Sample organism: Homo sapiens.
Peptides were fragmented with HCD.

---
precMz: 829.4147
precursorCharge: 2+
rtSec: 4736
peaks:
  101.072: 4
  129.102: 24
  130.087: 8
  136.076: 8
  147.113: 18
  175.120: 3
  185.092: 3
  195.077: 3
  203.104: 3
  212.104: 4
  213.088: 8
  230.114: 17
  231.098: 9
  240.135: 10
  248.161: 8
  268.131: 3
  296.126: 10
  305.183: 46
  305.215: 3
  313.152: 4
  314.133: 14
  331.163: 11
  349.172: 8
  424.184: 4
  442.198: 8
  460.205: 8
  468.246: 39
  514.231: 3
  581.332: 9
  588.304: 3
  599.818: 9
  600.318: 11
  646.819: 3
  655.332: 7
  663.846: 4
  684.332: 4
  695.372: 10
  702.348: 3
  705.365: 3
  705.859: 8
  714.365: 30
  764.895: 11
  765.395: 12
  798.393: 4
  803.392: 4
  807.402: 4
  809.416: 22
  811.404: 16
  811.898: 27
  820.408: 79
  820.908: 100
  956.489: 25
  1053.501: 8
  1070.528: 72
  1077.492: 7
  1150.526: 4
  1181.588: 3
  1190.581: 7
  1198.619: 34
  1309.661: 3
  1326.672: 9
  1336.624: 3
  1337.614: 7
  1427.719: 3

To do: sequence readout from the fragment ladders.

Precursor m/z 829.4147, charge 2+, neutral mass 1656.815 Da.

The y-ion series, read from the C-terminus, with a start of 19.018 (water plus a proton):
y1 147.113: +128.095 = K
y2 248.161: +101.048 = T
y3 305.183: +57.022 = G
y4 468.246: +163.063 = Y
y5 581.332: +113.086 = L/I
y6 695.372: +114.040 = N
y7 809.416: +114.044 = N
y8 956.489: +147.073 = F
y9 1070.528: +114.039 = N
y10 1198.619: +128.091 = K
y11 1326.672: +128.053 = Q
y12 1427.719: +101.047 = T
Step from the final y ion to the whole peptide (MH+): 230.10 = tentatively E + T, or M + V, order unknown

Beginning at a proton (1.007), read the b ions from the N-terminus:
b2 231.098: +230.091 = tentatively E + T, or M + V, order unknown
b4 460.205: +229.107 = tentatively Q + T, order unknown
b5 588.304: +128.099 = K
b6 702.348: +114.044 = N
b 1077.492: +375.144 = a gap, left open
b 1190.581: +113.089 = L/I

So far the sequence reads (230.091 Da)TQKNFNNLYGTK, with masses in place of the unread parts. Read L as L or I.

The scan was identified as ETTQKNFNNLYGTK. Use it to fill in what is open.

- ET: calculated 230.090, observed 230.091
Total: 1656.811 Da calculated, 1656.815 Da from the precursor.

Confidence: 99%
Peak annotations: y1 +K (147.11), y2 +T (248.16), y3 +G (305.18), y4 +Y (468.25), y5 +L (581.33), y6 +N (695.37), y7 +N (809.42), y8 +F (956.49), y9 +N (1070.53), y10 +K (1198.62), y10^2 (599.82), y11 +Q (1326.67), y11^2 (663.85), y12 +T (1427.72), y12^2 (714.37), y13^2 +T (764.90), b2 +ET (231.10), b4 +TQ (460.21), b5 +K (588.30), b6 +N (702.35), b9 +FNN (1077.49), b10 +L (1190.58), y1-H2O (129.10), y1-NH3 (130.09), y9-NH3 (1053.50), y10-NH3 (1181.59), y11-NH3 (1309.66), y11-NH3^2 (655.33), y12-H2O^2 (705.37), y12-NH3^2 (705.86), b2-H2O (213.09), b3-H2O (314.13), b4-H2O (442.20), b6-H2O (684.33), b11-NH3 (1336.62), a2 (203.10), precursor-H2O^2 (820.41), precursor-NH3^2 (820.91), int(TQ-H2O) (212.10), int(TQ) (230.11), int(TTQ-H2O) (313.15), int(TTQ) (331.16), imm. Q (101.07), imm. Y (136.08), y10^2 isotope (600.32), y13^2 isotope (765.40)